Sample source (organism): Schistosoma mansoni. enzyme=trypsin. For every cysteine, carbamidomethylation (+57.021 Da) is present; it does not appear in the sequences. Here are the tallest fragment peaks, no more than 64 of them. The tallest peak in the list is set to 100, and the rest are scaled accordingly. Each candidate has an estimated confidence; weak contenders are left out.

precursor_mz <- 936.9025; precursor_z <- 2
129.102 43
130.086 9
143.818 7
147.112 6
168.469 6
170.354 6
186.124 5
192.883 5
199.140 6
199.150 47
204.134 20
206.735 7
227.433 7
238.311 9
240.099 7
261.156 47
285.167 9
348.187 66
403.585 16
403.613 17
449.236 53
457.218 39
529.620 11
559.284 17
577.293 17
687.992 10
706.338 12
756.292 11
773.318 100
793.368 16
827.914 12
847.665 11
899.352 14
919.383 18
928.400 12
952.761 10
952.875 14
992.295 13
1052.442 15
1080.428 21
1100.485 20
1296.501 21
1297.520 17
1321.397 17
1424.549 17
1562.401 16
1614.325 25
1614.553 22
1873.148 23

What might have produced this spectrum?
QRGDNSDGSYSEQTSGGK
Confidence in the match: very strong, 99%

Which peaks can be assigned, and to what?
y1 147.112 | y2 204.134 | y3 261.156 | y4 348.187 | y5 449.236 | y6 577.293 | y7 706.338 | y8 793.368 | y11 1100.485 | b2 285.167 | b4 457.218 | b7 773.318 | b10 1080.428 | b12 1296.501 | y1-H2O 129.102 | y1-NH3 130.086 | y2-H2O 186.124 | y6-H2O 559.284 | b7-NH3 756.292 | b9-H2O 899.352 | a10 1052.442

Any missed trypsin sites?
Missed sites: 1, after R2.

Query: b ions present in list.
b2, b4, b7, b10 and b12.